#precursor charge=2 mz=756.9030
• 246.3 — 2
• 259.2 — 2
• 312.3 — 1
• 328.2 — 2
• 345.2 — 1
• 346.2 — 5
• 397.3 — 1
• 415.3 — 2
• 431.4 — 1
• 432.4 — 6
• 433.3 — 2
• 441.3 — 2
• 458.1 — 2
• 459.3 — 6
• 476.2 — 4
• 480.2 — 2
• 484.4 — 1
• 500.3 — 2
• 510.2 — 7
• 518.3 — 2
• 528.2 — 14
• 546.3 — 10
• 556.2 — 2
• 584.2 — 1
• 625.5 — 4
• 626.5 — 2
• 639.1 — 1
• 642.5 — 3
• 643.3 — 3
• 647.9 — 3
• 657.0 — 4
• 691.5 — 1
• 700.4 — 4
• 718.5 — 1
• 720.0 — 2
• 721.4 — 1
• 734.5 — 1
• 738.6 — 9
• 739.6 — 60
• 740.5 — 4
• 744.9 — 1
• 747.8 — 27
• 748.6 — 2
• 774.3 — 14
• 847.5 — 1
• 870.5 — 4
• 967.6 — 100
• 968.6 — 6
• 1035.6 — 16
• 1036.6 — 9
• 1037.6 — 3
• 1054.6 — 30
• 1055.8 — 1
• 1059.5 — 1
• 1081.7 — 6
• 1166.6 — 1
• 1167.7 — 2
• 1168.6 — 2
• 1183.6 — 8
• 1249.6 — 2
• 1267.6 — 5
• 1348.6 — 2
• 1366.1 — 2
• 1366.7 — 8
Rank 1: ISEESPMPPLSVVK, almost certain
Precursor error: +0.6 ppm
Matched intensity: 75%
Cleavages seen: 12 of 13
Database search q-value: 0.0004
Observed mass: 1511.791 Da
Residues the ladder does not order: P9-L10
Assigned peaks:
• 246.3 — 2 ?
• 259.2 — 2 ?
• 312.3 — 1 ?
• 328.2 — 2 ?
• 345.2 — 1 ?
• 346.2 — 5 ?
• 397.3 — 1 ?
• 415.3 — 2 ?
• 431.4 — 1 ?
• 432.4 — 6 y4
• 433.3 — 2 y4 isotope
• 441.3 — 2 b4-H2O
• 458.1 — 2 ?
• 459.3 — 6 b4
• 476.2 — 4 ?
• 480.2 — 2 ?
• 484.4 — 1 ?
• 500.3 — 2 ?
• 510.2 — 7 ?
• 518.3 — 2 a5
• 528.2 — 14 b5-H2O
• 546.3 — 10 b5
• 556.2 — 2 ?
• 584.2 — 1 ?
• 625.5 — 4 ?
• 626.5 — 2 ?
• 639.1 — 1 ?
• 642.5 — 3 y6
• 643.3 — 3 b6
• 647.9 — 3 y12-H2O++
• 657.0 — 4 y12++
• 691.5 — 1 ?
• 700.4 — 4 y13++
• 718.5 — 1 ?
• 720.0 — 2 ?
• 721.4 — 1 ?
• 734.5 — 1 ?
• 738.6 — 9 ?
• 739.6 — 60 y7
• 740.5 — 4 y7 isotope
• 744.9 — 1 ?
• 747.8 — 27 prec-H2O++
• 748.6 — 2 ?
• 774.3 — 14 b7
• 847.5 — 1 ?
• 870.5 — 4 y8
• 967.6 — 100 y9
• 968.6 — 6 ?
• 1035.6 — 16 ?
• 1036.6 — 9 ?
• 1037.6 — 3 ?
• 1054.6 — 30 y10
• 1055.8 — 1 y10 isotope
• 1059.5 — 1 ?
• 1081.7 — 6 b10
• 1166.6 — 1 ?
• 1167.7 — 2 ?
• 1168.6 — 2 b11
• 1183.6 — 8 y11
• 1249.6 — 2 ?
• 1267.6 — 5 b12
• 1348.6 — 2 ?
• 1366.1 — 2 ?
• 1366.7 — 8 b13

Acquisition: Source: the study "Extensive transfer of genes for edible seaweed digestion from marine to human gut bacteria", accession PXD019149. Sampled organism(s): Bacteroides thetaiotaomicron. The sample: strain: 3731. The protease used was trypsin. Instrument: LTQ Orbitrap Classic; fragmentation: CID. Expect fragment mass errors of up to 0.5 m/z.